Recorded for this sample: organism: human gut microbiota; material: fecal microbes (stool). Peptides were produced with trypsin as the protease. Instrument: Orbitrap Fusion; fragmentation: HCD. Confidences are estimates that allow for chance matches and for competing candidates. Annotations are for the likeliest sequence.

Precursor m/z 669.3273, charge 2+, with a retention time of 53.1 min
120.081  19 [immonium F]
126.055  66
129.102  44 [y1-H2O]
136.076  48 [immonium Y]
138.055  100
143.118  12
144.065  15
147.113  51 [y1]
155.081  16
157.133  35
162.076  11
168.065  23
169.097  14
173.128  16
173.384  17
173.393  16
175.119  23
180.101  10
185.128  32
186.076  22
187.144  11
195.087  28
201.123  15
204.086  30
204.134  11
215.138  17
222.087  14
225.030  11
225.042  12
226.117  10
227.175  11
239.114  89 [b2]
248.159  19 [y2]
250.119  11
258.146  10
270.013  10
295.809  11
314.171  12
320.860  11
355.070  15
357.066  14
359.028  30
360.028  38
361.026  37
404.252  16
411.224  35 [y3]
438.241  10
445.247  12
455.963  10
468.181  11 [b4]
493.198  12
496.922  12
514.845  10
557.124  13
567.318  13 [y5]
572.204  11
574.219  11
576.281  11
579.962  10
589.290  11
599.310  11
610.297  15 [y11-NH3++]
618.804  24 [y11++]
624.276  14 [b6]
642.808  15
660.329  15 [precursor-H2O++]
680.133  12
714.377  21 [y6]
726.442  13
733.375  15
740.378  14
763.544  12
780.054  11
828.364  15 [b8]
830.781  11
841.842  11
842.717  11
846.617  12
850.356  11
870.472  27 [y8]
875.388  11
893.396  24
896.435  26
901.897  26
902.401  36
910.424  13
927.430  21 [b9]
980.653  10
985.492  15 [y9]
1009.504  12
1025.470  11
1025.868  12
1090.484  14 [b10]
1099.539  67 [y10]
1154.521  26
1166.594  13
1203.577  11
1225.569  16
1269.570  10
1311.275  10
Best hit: THNDGVFGVYTK
Posterior probability: 0.99
Molecular formula: C60H88N16O19; Precursor mass error: -0.8 ppm; Bonds covered: 10 of 11; Precursor neutral mass: 1336.640 Da; Order taken from the database: G5-V6